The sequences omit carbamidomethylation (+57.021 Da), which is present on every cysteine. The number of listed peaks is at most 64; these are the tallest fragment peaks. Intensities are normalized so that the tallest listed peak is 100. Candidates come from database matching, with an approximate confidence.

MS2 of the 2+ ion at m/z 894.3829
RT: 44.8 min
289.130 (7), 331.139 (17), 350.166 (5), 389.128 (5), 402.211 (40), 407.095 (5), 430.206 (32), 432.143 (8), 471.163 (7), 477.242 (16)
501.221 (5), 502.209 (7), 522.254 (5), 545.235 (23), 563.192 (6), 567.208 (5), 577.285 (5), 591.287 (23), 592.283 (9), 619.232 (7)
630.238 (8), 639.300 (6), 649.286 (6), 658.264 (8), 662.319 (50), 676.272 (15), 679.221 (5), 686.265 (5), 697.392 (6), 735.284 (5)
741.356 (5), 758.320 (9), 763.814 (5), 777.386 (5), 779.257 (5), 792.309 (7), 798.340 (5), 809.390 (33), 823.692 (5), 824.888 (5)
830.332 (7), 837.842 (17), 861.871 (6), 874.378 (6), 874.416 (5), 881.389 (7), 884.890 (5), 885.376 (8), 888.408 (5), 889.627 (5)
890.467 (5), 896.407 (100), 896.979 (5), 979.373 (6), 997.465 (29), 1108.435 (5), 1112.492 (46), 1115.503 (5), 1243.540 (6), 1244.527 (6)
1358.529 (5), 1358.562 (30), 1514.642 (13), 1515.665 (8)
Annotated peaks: b(3) (331.139); a(4) (402.211); b(4) (430.206); y(4) (477.242); b(5) (545.235); y(5) (591.287); b(6)-H2O (658.264); y(6) (662.319); b(6) (676.272); y(7) (809.390); y(15)(2+) (837.842); precursor-H2O(2+) (885.376); y(8) (896.407); b(9) (979.373); y(9) (997.465); b(10)-H2O (1108.435); y(10) (1112.492); y(11) (1243.540); y(12) (1358.562); y(14) (1514.642)
Interpretation: LCGVDMDTSFANCGLK, probability 99%
PTMs: only the fixed ones | Intensity explained: 67% | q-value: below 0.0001 | Order not shown by the fragments: C13-K16

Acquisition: Proteins were digested with trypsin. Note that the instrument was timsTOF Pro.